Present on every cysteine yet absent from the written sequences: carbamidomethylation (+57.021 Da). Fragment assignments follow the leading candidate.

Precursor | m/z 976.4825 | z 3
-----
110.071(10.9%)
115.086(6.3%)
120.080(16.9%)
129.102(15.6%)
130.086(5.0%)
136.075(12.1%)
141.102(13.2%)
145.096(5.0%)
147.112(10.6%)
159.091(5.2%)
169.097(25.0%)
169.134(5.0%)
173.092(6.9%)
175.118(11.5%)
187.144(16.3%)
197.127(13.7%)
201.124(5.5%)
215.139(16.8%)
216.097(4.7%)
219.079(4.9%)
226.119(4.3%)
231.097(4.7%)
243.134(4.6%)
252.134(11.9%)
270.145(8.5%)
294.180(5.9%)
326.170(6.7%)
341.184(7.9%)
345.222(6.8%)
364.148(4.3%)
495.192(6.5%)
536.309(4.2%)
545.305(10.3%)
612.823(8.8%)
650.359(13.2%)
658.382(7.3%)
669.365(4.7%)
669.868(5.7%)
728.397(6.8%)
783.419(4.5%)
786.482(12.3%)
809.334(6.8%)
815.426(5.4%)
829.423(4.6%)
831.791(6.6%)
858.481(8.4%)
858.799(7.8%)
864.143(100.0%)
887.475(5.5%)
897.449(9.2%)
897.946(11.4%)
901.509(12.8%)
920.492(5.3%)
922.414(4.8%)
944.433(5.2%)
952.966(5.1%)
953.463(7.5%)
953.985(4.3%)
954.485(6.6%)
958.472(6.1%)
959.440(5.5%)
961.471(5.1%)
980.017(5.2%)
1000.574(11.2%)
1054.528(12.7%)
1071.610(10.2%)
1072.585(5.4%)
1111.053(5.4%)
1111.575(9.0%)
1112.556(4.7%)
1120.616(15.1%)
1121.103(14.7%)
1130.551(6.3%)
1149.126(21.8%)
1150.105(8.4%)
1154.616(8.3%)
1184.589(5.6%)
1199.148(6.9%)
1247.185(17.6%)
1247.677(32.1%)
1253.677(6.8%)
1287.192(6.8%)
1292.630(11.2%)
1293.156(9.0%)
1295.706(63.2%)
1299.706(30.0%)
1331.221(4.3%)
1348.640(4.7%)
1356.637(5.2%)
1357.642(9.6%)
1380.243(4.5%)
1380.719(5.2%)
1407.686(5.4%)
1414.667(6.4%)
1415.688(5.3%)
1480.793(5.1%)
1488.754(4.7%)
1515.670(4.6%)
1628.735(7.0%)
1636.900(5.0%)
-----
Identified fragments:
- 1299.706: y12
- 120.080: Imm-F
- 215.139: b2
- 187.144: a2
- 197.127: b2-H2O
- 650.359: y12++
- 901.509: y8
- 1054.528: y18++
- 786.482: y7
- 175.118: y1
- 897.946: y16++ M+1
- 1000.574: y9
- 1292.630: y22++
- 110.071: Imm-H
- 545.305: y5
- 1071.610: y10
- 897.449: y16++
- 953.463: y17-NH3++ M+1
- 658.382: y6
- 1628.735: b13
- 345.222: y3
- 326.170: b3-H2O
- 495.192: int. HNQD
- 1184.589: y20++
- 1111.053: y19++
- 1407.686: y24++
- 159.091: Imm-W
- 952.966: y17-NH3++
- 961.471: y17++
- 1348.640: y23-NH3++
- 364.148: int. SEF
- 536.309: y10++
Leading candidate: ITESEFLWQHNQDPMAVDKLAEGIR
Match confidence: high, 99%
Mods: none | Elemental formula: C129H199N35O41S | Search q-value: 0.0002 | Order taken from the database: S4-E5, H10-D13, P14-M15, A21-E22, G23-I24

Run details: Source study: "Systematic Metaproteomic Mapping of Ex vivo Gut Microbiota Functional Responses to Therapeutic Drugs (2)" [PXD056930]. Sample conditions: organism: human gut metagenome; material: feces (ex vivo cultured gut microbiota). Protease used: trypsin. Spectra from Orbitrap Exploris 480, fragmentation method HCD.